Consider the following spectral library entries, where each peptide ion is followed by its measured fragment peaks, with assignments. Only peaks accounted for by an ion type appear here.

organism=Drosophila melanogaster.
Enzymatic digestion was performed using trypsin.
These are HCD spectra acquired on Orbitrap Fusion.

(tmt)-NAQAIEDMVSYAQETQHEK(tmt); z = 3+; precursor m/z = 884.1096
110.0712	40	immonium H
136.0756	58	immonium Y
200.1028	12	AQ internal
230.1696	84	intact tag
245.0766	12	ED internal
321.6929	18	y3 2+
344.2128	16	b1
358.1609	10	IED internal
376.2753	71	y1
415.2497	22	b2
505.3183	52	y2
543.3091	44	b3
586.3500	9	a4
614.3459	91	b4
642.3768	60	y3
699.4357	13	a5
727.4312	44	b5
753.4091	10	y4-NH3
770.4356	9	y4
856.4700	25	b6
871.4824	27	y5
971.4985	100	b7
1000.5263	16	y6
1102.5388	37	b8
1111.5570	11	y7-NH3
1128.5850	12	y7
1201.6097	12	b9
1202.6068	17	b9 13C
1270.6277	12	b10-H2O
1271.6307	17	b10-H2O 13C
1288.6377	10	b10
1433.6949	8	b11-H2O
Confidence: 0.99

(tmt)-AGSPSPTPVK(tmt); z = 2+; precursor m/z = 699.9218
230.1695	96	intact tag
273.2122	21	a1
301.2072	22	b1
330.2339	8	a2
358.2293	23	b2
376.2755	63	y1
383.1915	8	PSPT internal
417.2642	41	a3
445.2605	55	b3
475.3424	6	y2
572.3967	100	y3
601.3497	21	a5
629.3440	36	b5
690.9167	15	parent-H2O 2+
770.4982	52	y5
799.4553	19	a7
827.4498	25	b7
857.5299	21	y6
954.5820	28	y7
995.5784	8	a9
1023.5634	14	b9
1098.6364	18	y9
Confidence: 0.99

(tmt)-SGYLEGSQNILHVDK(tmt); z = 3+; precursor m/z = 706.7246
110.0711	100	immonium H
136.0754	9	immonium Y
145.0607	7	GS internal
198.0872	6	SQ-H2O internal
209.1393	22	HV-CO internal
216.0975	9	SQ internal
230.1696	64	intact tag
237.1340	13	HV internal
243.1087	7	QN internal
251.1492	12	LH internal
273.1186	5	GSQ internal
317.2021	8	b1
352.1607	5	HVD internal
364.2183	40	y4 2+
374.2228	10	b2
376.2750	77	y1
420.7604	6	y5 2+
491.3020	79	y2
509.2931	8	a3
537.2866	51	b3
590.3702	80	y3
622.3771	9	a4
650.3704	57	b4
727.4291	67	y4
751.4155	10	a5
779.4127	56	b5
836.4337	34	b6
840.5118	26	y5
895.4736	11	a7
905.4576	12	b7-H2O
923.4666	27	b7
1051.5225	18	b8
1137.5732	9	a9
1165.5675	43	b9
1166.5698	53	b9 13C
1278.6538	9	b10
1391.7310	8	b11
1392.7334	12	b11 13C
Confidence: 0.99